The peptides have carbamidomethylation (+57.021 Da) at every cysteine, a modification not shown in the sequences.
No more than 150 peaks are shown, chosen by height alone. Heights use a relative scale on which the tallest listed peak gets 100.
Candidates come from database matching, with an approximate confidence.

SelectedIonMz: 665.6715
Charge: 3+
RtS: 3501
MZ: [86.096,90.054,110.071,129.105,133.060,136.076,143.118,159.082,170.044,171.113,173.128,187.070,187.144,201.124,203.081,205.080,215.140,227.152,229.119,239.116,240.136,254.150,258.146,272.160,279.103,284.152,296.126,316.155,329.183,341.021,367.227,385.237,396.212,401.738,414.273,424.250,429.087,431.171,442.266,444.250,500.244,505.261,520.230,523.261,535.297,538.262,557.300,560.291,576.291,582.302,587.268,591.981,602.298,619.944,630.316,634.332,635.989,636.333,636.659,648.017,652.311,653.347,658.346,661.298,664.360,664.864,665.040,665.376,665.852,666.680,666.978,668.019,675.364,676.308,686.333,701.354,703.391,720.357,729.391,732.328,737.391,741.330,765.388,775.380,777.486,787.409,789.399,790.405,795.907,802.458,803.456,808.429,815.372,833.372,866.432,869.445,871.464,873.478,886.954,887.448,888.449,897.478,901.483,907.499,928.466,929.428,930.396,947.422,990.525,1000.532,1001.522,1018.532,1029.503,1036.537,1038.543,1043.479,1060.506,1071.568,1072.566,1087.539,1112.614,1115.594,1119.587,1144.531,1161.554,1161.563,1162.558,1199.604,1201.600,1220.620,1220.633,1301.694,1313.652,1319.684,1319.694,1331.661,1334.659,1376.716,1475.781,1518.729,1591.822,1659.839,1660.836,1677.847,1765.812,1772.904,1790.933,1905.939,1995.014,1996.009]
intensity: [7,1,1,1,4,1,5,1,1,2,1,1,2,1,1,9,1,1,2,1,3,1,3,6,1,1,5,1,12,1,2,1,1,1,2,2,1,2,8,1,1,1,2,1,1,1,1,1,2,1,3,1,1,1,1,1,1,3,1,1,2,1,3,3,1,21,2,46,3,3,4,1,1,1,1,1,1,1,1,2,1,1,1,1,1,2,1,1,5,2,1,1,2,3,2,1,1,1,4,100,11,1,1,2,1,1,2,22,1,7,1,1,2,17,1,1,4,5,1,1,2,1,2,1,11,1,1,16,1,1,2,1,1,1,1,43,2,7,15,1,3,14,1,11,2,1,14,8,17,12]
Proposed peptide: THKPAPAVSTETVGVDSLDA, secure
Mods: none | Molecular formula: C85H139N23O32 | Bond coverage: 14 of 19 | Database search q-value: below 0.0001 | Organism: Pseudomonas fluorescens | Neutral mass: 1993.993 Da | Residues the ladder does not order: T1-H2, K3-A5, P6-A7, S9-T10
Peak assignments:
* 887.448 = b_18-NH3^2
* 1995.014 = parent
* 1475.781 = b_15
* 1659.839 = b_17-H2O
* 1790.933 = b_18
* 1996.009 = parent 13C
* 1677.847 = b_17
* 205.080 = y_2
* 1905.939 = b_19
* 86.096 = imm(L/I)
* 1376.716 = b_14
* 143.118 = internal AV-CO
* 795.907 = b_16^2
* 886.954 = b_18-H2O^2
* 258.146 = internal AVS
* 240.136 = internal APA
* 787.409 = b_16-NH3^2
* 229.119 = internal LD
* 802.458 = b_8
* 1220.633 = b_12
* 1119.587 = b_11
* 520.230 = y_5
* 171.113 = internal AV
* 1772.904 = b_18-H2O
* 187.070 = y_2-H2O
* 1319.684 = b_13
* 1660.836 = b_17-H2O 13C
* 239.116 = b_2
* 729.391 = b_15-H2O^2
* 676.308 = y_7
* 1301.694 = b_13-H2O
* 990.525 = b_10
* 535.297 = b_5
* 703.391 = b_7
* 401.738 = b_8^2
* 173.128 = internal TV-CO
* 90.054 = y_1
* 201.124 = internal TV
* 775.380 = y_8
* 602.298 = b_12-NH3^2
* 560.291 = b_11^2
* 871.464 = b_9-H2O
* 803.456 = b_8 13C
* 110.071 = imm(H)

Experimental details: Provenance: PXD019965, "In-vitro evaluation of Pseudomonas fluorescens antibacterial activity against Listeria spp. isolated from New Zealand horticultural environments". Taxonomy: Pseudomonas fluorescens. The sample: material: cells; medium: BHI broth; time: 24 h growth; extract: whole-cell lysate, tryptic digest. Cleavage enzyme: trypsin. Instrument = TripleTOF 6600.